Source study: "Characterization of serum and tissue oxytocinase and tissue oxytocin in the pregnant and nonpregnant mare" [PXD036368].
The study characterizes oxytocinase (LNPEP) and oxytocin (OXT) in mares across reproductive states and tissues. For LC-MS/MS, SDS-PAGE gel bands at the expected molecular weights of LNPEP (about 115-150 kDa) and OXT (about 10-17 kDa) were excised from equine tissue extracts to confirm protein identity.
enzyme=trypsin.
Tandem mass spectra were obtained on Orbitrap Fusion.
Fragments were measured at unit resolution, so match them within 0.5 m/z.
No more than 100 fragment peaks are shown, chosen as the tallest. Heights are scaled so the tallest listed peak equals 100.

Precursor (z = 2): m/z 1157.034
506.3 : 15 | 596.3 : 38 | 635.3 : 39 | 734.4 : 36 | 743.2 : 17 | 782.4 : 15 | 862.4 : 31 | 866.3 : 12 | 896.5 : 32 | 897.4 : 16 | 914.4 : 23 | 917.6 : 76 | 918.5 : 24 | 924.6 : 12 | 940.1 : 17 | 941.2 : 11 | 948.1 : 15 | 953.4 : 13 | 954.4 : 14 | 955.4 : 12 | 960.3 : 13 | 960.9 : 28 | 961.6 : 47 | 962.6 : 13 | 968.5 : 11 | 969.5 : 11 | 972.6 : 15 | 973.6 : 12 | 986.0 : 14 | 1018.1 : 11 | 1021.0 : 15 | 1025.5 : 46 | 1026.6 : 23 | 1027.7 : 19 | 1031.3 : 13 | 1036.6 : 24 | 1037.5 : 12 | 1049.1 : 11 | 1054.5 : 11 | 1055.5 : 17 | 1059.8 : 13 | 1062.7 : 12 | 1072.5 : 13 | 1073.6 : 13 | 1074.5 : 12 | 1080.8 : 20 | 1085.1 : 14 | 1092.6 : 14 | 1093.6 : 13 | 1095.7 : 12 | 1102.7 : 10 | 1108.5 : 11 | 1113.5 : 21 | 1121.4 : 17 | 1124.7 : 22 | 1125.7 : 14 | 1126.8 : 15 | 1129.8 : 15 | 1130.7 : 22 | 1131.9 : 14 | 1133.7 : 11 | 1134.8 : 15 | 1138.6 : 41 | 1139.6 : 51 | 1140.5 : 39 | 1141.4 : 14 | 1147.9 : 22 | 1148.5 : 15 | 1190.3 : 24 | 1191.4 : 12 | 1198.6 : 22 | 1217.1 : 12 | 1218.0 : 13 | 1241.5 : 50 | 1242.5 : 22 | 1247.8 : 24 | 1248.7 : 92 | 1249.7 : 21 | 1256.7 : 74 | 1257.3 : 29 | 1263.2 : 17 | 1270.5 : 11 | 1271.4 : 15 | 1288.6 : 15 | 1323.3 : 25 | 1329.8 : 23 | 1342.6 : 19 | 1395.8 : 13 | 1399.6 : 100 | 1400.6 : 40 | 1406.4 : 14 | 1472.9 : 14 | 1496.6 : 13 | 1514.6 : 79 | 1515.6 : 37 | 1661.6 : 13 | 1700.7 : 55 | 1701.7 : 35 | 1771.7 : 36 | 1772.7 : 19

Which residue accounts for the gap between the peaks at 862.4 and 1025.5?
The residue mass of tyrosine (Y) is 163.1, which matches the gap of 163.1.

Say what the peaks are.
y4	506.3
y5 +E	635.3
y6 +V	734.4
y7 +Q	862.4
y8 +Y	1025.5
y10 +TD	1241.5
y11 +T	1342.6
y12 +G	1399.6
y13 +D	1514.6
y14 +W	1700.7
y15 +A	1771.7
y17++ +AQ	986.0
y18++ +T	1036.6
b8	914.4
b10 +GT	1072.5
b12 +TD	1288.6
y13-H2O	1496.6
b6-NH3	596.3
b7-NH3	782.4
b8-H2O	896.5
b9-H2O	953.4
b9-NH3	954.4
b10-H2O	1054.5
b10-NH3	1055.5
b12-H2O	1270.5
b15-NH3	1661.6
precursor-H2O++	1147.9
y8 iso1	1026.6
y10 iso1	1242.5
y12 iso1	1400.6
y13 iso1	1515.6
y14 iso1	1701.7
y15 iso1	1772.7

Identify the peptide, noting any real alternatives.
1. QITAQAWDGTTDYQVEETTR - 0.99

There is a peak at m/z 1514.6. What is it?
m/z 1514.6 is identified as y13, representing the last 13 residues (DGTTDYQVEETTR), charge 1+.